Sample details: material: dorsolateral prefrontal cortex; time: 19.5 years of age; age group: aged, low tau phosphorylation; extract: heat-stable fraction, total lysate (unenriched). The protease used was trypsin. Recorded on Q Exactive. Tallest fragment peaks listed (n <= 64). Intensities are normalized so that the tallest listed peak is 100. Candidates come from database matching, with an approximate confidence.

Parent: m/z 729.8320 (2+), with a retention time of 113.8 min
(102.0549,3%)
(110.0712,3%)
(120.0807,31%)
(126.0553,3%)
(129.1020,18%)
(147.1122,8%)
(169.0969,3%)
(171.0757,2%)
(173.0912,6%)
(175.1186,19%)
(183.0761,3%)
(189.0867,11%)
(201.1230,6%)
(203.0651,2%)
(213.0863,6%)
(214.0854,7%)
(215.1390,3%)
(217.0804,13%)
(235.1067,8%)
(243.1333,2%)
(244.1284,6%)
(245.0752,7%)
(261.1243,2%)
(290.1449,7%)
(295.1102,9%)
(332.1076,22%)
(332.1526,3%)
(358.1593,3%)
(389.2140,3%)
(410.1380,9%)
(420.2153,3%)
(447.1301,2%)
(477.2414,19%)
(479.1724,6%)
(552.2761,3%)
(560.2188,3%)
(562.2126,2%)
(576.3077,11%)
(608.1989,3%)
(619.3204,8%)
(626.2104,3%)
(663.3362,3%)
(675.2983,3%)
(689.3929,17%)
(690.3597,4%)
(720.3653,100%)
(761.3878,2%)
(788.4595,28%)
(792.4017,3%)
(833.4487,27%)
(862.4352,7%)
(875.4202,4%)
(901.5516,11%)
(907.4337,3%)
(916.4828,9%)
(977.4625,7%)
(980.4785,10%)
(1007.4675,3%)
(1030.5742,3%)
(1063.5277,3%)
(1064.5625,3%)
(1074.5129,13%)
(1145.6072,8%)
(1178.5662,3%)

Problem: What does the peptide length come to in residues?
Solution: 12 amino acid residues.

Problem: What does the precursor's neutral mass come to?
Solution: The value is 1457.649 Da, the product of (m/z − 1.00728) and 2.

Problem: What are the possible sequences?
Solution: SEDFM[+15.9949]LPAYVDR - near certain

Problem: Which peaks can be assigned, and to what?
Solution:
102.0549: Imm-E
120.0807: Imm-F
169.0969: internal PA
175.1186: y1
189.0867: a2
217.0804: b2
235.1067: internal AY
245.0752: internal ED
261.1243: internal M[+15.9949]L
290.1449: y2
295.1102: internal FM[+15.9949]
332.1076: b3
389.2140: y3
410.1380: internal DFM[+15.9949]
479.1724: b4
552.2761: y4
562.2126: b5-CH4SO
608.1989: b5-H2O
626.2104: b5
675.2983: b6-CH4SO
720.3653: y6
833.4487: y7
916.4828: y8-CH4SO
980.4785: y8

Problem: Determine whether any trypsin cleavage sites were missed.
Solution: Zero.

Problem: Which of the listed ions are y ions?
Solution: y1, y2, y3, y4, y6, y7 and y8.

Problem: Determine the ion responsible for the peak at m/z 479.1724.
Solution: The peak at m/z 479.1724 is assigned to b4, which represents the first 4 residues (SEDF), charge 1+.